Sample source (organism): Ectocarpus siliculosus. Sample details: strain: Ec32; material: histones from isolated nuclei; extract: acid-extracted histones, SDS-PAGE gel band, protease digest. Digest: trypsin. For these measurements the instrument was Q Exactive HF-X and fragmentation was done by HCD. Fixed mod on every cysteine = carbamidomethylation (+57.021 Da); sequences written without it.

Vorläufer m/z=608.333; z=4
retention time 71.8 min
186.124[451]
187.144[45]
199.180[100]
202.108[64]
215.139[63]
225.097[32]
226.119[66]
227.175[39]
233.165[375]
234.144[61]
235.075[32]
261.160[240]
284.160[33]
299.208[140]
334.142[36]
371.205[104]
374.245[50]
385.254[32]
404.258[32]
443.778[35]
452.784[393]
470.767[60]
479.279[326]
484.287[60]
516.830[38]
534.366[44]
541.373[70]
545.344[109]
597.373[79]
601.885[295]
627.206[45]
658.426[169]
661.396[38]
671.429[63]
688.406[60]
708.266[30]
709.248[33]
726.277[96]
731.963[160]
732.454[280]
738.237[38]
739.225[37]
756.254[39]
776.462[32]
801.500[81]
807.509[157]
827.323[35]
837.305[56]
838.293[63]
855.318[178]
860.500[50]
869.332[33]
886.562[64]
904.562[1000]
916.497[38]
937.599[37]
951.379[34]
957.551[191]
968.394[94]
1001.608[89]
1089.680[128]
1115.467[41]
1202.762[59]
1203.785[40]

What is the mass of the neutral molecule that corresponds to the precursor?
It is 2429.303 Da, since (m/z − 1.00728) × 4 gives that value.

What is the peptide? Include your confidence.
VSM(ox)YNDEIFIIGKPPILLHSK
How sure: 99%
Other possibilities: none in contention

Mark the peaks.
186.12 [int(GK)], 199.18 [int(II-28)], 225.10 [int(HS)], 227.18 [int(II)], 233.17 [int(IF-28)], 234.14 [y(2)], 235.08 [int(SM(ox))], 261.16 [int(IF)], 299.21 [int(IGK)], 334.14 [b(3)], 371.21 [y(3)], 374.25 [int(IFI)], 404.26 [y(7)(2+)], 443.78 [y(8)-18(2+)], 452.78 [y(8)(2+)], 484.29 [y(4)], 516.83 [y(9)(2+)], 534.37 [int(PPILL)], 545.34 [y(10)(2+)], 597.37 [y(5)], 601.89 [y(11)(2+)], 658.43 [y(12)(2+)], 708.27 [b(6)-18], 709.25 [b(6)-17], 726.28 [b(6)], 731.96 [y(13)(2+)], 807.51 [y(7)], 827.32 [a(7)], 837.31 [b(7)-18], 838.29 [b(7)-17], 855.32 [b(7)], 904.56 [y(8)], 951.38 [b(8)-17], 968.39 [b(8)], 1089.68 [y(10)], 1115.47 [b(9)], 1202.76 [y(11)]

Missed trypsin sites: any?
Missed cleavages: none.